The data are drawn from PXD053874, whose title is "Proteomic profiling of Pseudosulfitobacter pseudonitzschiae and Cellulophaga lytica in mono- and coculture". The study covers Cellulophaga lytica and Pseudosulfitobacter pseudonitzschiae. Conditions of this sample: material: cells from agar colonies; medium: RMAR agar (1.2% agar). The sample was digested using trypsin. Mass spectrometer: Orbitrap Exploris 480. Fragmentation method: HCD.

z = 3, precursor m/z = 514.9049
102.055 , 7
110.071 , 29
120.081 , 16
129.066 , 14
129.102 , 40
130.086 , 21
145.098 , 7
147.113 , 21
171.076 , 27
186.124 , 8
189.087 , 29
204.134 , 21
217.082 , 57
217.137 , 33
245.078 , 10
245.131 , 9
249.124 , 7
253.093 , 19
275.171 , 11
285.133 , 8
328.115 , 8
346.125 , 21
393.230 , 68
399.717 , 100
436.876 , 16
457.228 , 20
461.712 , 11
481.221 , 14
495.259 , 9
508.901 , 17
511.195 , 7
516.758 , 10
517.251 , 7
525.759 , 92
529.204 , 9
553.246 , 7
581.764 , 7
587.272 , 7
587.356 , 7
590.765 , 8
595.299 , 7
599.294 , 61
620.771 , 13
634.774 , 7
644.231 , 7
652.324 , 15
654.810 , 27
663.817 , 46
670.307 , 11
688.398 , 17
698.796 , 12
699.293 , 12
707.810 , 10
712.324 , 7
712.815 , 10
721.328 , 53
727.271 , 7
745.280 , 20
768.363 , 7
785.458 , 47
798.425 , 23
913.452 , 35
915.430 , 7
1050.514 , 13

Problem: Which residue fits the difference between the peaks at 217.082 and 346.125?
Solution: The residue matching the gap of 129.043 is glutamate (E), residue mass 129.043.

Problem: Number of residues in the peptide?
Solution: A total of 13 residues.

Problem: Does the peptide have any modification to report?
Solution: Negative.

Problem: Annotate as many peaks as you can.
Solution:
102.06	immonium E
110.07	immonium H
120.08	immonium F
129.07	internal AG
129.10	y1-H2O
130.09	y1-NH3
147.11	y1
186.12	y2-H2O
189.09	a2
204.13	y2
217.08	b2
245.08	internal DE
253.09	internal HD
275.17	y3
285.13	internal FH
328.12	b3-H2O
346.13	b3
399.72	y7^2
457.23	y8^2
481.22	y12^3
495.26	y5
508.90	p-H2O^3
516.76	y9-H2O^2
517.25	y9-NH3^2
525.76	y9^2
529.20	internal DEFH
599.29	y10^2
634.77	b10^2
654.81	y11-H2O^2
663.82	y11^2
698.80	b12^2
699.29	b12^2 iso1
712.32	y12-H2O^2
712.82	y12-NH3^2
721.33	y12^2
727.27	b6-H2O
745.28	b6
798.43	y7
913.45	y8
1050.51	y9

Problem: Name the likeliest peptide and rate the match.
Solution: TDEFHDFRGYAGK (very high)